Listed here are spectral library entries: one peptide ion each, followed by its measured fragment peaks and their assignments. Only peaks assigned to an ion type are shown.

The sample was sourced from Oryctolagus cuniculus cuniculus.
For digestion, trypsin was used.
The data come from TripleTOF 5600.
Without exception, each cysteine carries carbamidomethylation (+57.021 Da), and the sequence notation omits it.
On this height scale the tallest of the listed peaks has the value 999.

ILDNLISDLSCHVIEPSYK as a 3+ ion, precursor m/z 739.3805
110.071 238 Imm-H
129.102 153 y1-H2O+
136.075 298 Imm-Y
147.112 332 y1+
199.106 136 y3++
199.180 604 a2+
227.176 134 b2+
298.141 319 int ISD-H2O
310.180 315 y2+
316.149 205 int ISD
342.203 184 b3+
343.159 699 int LDN
397.208 241 y3+
438.227 153 b4-H2O+
439.218 147 b4-NH3+
456.253 159 b4+
476.246 213 y4-H2O+
484.195 136 int SCHV
494.262 999 y4+
605.289 391 y5-H2O+
623.306 204 y5+
736.387 320 y6+
835.446 242 y7+
972.516 162 y8+
1219.586 226 y10+
1534.707 137 y13+
Probability correct: 99%